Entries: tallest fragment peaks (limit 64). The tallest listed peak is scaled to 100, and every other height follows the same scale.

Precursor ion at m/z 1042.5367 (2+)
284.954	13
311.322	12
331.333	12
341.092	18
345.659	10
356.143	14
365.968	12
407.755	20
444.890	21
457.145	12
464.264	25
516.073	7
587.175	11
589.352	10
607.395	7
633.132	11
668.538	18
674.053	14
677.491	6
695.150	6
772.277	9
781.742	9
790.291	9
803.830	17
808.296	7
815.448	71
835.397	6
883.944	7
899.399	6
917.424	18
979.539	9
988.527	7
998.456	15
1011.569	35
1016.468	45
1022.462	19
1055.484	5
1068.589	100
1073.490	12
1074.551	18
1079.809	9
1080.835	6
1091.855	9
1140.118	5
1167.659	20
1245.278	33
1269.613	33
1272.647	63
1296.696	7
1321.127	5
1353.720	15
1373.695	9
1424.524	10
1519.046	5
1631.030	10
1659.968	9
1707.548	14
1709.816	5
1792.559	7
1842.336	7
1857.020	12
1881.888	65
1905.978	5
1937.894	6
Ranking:
* AFVYSYGQ(+0.98)VGPVPELTDIK | 0.99
Modifications: deamidation on Q8; Error: +3.6 ppm; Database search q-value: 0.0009; Source protein: Ommochrome-binding protein-like (A0A8R2QZG2); Residues: 159-177; Taxon: Bombyx mori; Residues whose order the peaks leave open: A1-V3, Y4-Y6, P11-V12, P13-E14, L15-K19
Fragment annotation:
284.954	13 [n/a]
311.322	12 [n/a]
331.333	12 [n/a]
341.092	18 [n/a]
345.659	10 [n/a]
356.143	14 [n/a]
365.968	12 [n/a]
407.755	20 [n/a]
444.890	21 [n/a]
457.145	12 [n/a]
464.264	25 [n/a]
516.073	7 [n/a]
587.175	11 [n/a]
589.352	10 [y5]
607.395	7 [n/a]
633.132	11 [n/a]
668.538	18 [n/a]
674.053	14 [n/a]
677.491	6 [n/a]
695.150	6 [n/a]
772.277	9 [n/a]
781.742	9 [n/a]
790.291	9 [n/a]
803.830	17 [n/a]
808.296	7 [n/a]
815.448	71 [y7]
835.397	6 [n/a]
883.944	7 [y16++]
899.399	6 [n/a]
917.424	18 [n/a]
979.539	9 [n/a]
988.527	7 [n/a]
998.456	15 [b9-H2O]
1011.569	35 [y9]
1016.468	45 [b9]
1022.462	19 [n/a]
1055.484	5 [b10-H2O]
1068.589	100 [y10]
1073.490	12 [b10]
1074.551	18 [n/a]
1079.809	9 [n/a]
1080.835	6 [n/a]
1091.855	9 [n/a]
1140.118	5 [n/a]
1167.659	20 [y11]
1245.278	33 [n/a]
1269.613	33 [b12]
1272.647	63 [n/a]
1296.696	7 [y12]
1321.127	5 [n/a]
1353.720	15 [y13]
1373.695	9 [n/a]
1424.524	10 [n/a]
1519.046	5 [n/a]
1631.030	10 [n/a]
1659.968	9 [n/a]
1707.548	14 [n/a]
1709.816	5 [n/a]
1792.559	7 [n/a]
1842.336	7 [n/a]
1857.020	12 [n/a]
1881.888	65 [n/a]
1905.978	5 [n/a]
1937.894	6 [n/a]

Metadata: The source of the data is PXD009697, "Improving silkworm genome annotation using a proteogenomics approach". Sample organism: Bombyx mori. Proteins were proteolysed with trypsin. Measured on LTQ Orbitrap.